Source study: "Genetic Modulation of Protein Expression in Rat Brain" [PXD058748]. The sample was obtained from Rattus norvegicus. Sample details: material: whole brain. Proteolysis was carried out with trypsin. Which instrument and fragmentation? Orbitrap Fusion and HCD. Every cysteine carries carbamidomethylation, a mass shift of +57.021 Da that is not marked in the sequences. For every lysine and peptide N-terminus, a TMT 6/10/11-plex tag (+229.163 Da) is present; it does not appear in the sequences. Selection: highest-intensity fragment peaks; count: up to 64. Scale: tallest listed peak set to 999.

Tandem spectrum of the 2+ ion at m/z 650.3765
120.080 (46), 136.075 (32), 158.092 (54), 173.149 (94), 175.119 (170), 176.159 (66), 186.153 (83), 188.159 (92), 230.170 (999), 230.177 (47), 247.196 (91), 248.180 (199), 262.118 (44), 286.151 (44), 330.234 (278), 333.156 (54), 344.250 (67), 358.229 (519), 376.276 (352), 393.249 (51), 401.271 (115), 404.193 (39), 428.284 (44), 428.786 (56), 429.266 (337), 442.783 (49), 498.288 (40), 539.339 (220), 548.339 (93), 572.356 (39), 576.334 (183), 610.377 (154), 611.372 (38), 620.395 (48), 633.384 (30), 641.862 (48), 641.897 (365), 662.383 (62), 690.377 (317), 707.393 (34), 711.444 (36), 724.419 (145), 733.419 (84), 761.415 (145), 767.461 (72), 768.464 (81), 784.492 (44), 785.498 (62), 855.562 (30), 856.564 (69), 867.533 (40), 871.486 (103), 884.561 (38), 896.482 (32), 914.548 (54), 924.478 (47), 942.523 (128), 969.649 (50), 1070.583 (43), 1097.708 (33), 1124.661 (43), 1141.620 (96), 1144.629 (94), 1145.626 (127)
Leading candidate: QAFNAYK, 99%
Modifications: only the fixed ones
Formula: C55[13C]8H96N12[15N]2O15
Precursor error: -0.3 ppm
Cleavages seen: 6 of 6
Precursor neutral mass: 1298.738 Da
Annotation: 376.276 -> y(1)+ | 539.339 -> y(2)+ | 610.377 -> y(3)+ | 724.419 -> y(4)+ | 871.486 -> y(5)+ | 942.523 -> y(6)+ | 358.229 -> b(1)+ | 429.266 -> b(2)+ | 576.334 -> b(3)+ | 690.377 -> b(4)+ | 761.415 -> b(5)+ | 924.478 -> b(6)+ | 707.393 -> y(4)-NH3+ | 330.234 -> a(1)+ | 401.271 -> a(2)+ | 548.339 -> a(3)+ | 662.383 -> a(4)+ | 733.419 -> a(5)+ | 896.482 -> a(6)+ | 641.862 -> precursor-NH3++ | 262.118 -> internal-FN | 333.156 -> internal-AFN | 404.193 -> internal-AFNA | 120.080 -> imm F | 136.075 -> imm Y | 230.170 -> cleaved tag